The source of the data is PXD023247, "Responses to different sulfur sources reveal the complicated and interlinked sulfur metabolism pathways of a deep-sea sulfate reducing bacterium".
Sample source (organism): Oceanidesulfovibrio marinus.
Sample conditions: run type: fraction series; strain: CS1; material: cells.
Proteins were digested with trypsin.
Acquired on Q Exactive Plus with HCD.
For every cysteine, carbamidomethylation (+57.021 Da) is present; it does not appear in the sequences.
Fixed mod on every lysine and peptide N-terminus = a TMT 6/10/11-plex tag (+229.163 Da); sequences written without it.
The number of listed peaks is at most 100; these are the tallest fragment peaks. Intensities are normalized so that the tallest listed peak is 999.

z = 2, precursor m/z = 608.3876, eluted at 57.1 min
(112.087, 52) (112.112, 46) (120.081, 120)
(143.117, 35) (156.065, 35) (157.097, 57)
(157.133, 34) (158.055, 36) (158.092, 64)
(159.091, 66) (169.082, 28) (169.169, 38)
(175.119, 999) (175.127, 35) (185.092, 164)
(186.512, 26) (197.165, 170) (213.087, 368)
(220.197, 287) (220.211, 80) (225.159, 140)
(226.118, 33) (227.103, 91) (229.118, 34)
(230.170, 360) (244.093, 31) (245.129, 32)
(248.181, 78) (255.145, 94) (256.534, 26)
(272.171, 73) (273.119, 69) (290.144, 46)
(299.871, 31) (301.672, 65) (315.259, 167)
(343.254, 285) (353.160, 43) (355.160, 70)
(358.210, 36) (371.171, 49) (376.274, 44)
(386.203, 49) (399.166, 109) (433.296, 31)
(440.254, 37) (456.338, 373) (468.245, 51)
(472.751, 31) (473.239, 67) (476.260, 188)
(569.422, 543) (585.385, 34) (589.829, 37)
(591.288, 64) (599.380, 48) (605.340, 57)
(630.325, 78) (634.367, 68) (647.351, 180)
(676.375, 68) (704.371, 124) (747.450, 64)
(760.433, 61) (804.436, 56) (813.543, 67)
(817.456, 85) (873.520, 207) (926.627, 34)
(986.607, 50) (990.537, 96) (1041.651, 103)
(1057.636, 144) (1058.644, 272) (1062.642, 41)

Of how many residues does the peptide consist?
8 residues in total.

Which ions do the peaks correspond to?
| m/z | ion |
|---|---|
| 175.119 | y1 +R |
| 290.144 | y2 +D |
| 647.351 | y5 +PFL |
| 760.433 | y6 +I |
| 873.520 | y7 +L |
| 343.254 | b1 +I |
| 456.338 | b2 +L |
| 569.422 | b3 +I |
| 813.543 | b5 +PF |
| 926.627 | b6 +L |
| 1041.651 | b7 +D |
| 158.092 | y1-NH3 |
| 273.119 | y2-NH3 |
| 386.203 | y3-NH3 |
| 630.325 | y5-NH3 |
| 315.259 | a1 |
| 599.380 | p-H2O²⁺ |
| 229.118 | int(LD) |
| 245.129 | int(PF) |
| 358.210 | int(IPF) |
| 473.239 | int(PFLD) |
| 112.087 | immonium R-NH3 |
| 120.081 | immonium F |
| 230.170 | intact tag |

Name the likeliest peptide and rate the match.
ILIPFLDR (confidence 99%)

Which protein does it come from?
Paraslipin (E8L03_07715, A0ABX6NDZ1), residues 50 to 57 (shared; other genes: 1).